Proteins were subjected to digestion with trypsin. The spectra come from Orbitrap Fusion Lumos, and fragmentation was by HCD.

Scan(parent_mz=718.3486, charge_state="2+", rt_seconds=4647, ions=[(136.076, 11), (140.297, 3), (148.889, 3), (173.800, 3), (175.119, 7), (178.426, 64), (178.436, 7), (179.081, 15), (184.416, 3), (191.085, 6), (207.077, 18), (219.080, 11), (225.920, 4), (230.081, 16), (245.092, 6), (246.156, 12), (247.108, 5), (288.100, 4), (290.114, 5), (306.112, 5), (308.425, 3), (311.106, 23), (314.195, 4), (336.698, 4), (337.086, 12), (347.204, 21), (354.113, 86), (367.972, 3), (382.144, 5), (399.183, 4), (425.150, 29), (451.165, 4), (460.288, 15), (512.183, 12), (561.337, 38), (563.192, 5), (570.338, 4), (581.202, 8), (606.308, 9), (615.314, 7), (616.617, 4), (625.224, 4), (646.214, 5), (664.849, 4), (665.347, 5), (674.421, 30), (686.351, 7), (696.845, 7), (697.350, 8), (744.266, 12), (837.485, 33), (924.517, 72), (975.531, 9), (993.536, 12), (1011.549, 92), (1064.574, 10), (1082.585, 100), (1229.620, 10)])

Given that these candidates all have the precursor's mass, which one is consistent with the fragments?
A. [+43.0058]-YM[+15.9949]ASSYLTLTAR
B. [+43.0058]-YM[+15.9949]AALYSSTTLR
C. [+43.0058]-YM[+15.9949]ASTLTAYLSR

A.

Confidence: 0.85
Fragment matches:
175.119	y1 +R
246.156	y2 +A
347.204	y3 +T
460.288	y4 +L
561.337	y5 +T
674.421	y6 +L
837.485	y7 +Y
924.517	y8 +S
1011.549	y9 +S
1082.585	y10 +A
1229.620	y11 +M[+15.9949]
615.314	y11²⁺
207.077	b1 +[+43.0058]-Y
354.113	b2 +M[+15.9949]
425.150	b3 +A
512.183	b4 +S
993.536	y9-H2O
1064.574	y10-H2O
606.308	y11-H2O²⁺
290.114	b2-CH4SO
581.202	b5-H2O
744.266	b6-H2O
179.081	a1
686.351	precursor-CH4SO²⁺
191.085	int. M[+15.9949]A-CO
219.080	int. M[+15.9949]A
288.100	int. M[+15.9949]AS-H2O
306.112	int. M[+15.9949]AS
136.076	imm Y